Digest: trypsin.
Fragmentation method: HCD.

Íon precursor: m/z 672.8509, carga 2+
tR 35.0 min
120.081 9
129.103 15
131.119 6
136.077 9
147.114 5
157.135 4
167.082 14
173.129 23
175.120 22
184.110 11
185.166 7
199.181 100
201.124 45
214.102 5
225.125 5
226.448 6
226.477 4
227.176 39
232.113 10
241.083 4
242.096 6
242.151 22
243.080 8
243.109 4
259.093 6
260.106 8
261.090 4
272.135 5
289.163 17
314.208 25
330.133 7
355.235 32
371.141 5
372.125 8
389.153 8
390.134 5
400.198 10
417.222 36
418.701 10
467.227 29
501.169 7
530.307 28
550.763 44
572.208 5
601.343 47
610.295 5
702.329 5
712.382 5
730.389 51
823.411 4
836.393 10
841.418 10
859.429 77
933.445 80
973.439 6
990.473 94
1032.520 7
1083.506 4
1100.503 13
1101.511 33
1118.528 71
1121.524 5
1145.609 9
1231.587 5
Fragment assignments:
- y1, 175.120
- a2, 199.181
- b2, 227.176
- QM-CO internal, 232.113
- EE-H2O internal, 241.083
- IQ internal, 242.151
- ME-H2O internal, 243.080
- QN internal, 243.109
- EE internal, 259.093
- QM internal, 260.106
- ME internal, 261.090
- y2-NH3, 272.135
- y2, 289.163
- EEA internal, 330.133
- b3, 355.235
- QME-H2O internal, 371.141
- MEE-H2O internal, 372.125
- QME internal, 389.153
- MEE internal, 390.134
- y3-NH3, 400.198
- y3, 417.222
- y4, 530.307
- y9-H2O++, 550.763
- y5, 601.343
- y6-H2O, 712.382
- y6, 730.389
- y7-H2O, 841.418
- y7, 859.429
- y8-NH3, 973.439
- y8, 990.473
- y9-NH3, 1101.511
- y9, 1118.528
Proposed peptides:
1) IIQMEEAIQNR (secure)
Modifications: none | Formula: C56H97N17O19S
Probable co-eluting peptide: TVIVPPEAGYGSR, 2+, precursor 673.36. Ions: b2 201.124, b3 314.208, y6 610.295, y8 836.393, y9 933.445, y10 1032.520